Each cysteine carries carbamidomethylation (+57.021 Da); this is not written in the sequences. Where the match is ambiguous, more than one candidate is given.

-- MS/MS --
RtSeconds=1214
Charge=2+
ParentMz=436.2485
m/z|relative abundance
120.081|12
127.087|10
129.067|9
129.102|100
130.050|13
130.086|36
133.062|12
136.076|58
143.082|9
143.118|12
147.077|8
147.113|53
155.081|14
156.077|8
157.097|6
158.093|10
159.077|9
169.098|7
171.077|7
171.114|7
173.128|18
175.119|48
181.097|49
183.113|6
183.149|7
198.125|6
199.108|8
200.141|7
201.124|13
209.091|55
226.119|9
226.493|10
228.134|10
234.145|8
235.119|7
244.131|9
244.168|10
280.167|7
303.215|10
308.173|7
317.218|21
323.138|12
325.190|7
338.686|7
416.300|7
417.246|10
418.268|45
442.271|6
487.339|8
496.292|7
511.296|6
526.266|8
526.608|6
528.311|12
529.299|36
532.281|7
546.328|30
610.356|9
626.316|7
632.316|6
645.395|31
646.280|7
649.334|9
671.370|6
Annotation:
y1 147.113
y3 317.218
y4 418.268
y5 546.328
y6 645.395
y1-H2O 129.102
y1-NH3 130.086
y4-NH3(2+) 201.124
y5-H2O 528.311
y5-NH3 529.299
b2-H2O 209.091
a2 199.108
int. PVQ 325.190
Potential peptides:
1. EPVQTGLK, 0.99
Calculated monoisotopic mass: 870.4811 Da | Precursor error: +1.6 ppm | Matched intensity: 44% | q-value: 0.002 | Observed mass: 870.482 Da | Order not shown by the fragments: E1-P2, G6-L7

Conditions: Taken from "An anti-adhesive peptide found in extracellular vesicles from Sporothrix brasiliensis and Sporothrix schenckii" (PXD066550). Taxon: Sporothrix sp. Digest: trypsin. Fragment spectra were generated by HCD and measured on Orbitrap Exploris 480.